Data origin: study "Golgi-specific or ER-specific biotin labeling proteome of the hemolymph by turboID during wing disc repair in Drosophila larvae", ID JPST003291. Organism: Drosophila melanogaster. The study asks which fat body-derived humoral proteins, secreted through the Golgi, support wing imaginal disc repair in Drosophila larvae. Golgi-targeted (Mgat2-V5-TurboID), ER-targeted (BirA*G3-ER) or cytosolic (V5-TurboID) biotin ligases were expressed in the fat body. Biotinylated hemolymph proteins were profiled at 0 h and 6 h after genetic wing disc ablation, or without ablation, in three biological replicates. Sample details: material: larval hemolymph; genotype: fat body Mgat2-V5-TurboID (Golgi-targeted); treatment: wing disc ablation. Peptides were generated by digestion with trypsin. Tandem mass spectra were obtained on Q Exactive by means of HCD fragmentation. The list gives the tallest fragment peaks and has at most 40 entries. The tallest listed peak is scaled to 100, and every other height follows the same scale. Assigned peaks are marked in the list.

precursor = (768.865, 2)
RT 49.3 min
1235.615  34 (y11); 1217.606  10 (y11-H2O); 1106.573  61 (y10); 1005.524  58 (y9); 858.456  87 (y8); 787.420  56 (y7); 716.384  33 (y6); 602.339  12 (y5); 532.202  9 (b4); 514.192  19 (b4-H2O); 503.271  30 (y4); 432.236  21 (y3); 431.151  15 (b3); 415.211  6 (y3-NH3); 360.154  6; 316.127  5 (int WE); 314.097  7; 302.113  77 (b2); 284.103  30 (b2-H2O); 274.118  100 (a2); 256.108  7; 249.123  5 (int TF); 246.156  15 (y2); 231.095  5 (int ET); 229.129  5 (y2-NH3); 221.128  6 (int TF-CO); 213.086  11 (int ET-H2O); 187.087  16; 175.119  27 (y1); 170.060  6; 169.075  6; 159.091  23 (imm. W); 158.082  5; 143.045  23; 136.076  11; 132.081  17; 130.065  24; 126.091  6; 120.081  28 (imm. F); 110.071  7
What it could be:
1. DWETFAANVAWAR, probability 0.99
Modifications: none
Chemical formula: C71H97N19O20
Matched intensity: 85%
Cleavages seen: 11 of 12
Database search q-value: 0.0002
Neutral mass: 1535.715 Da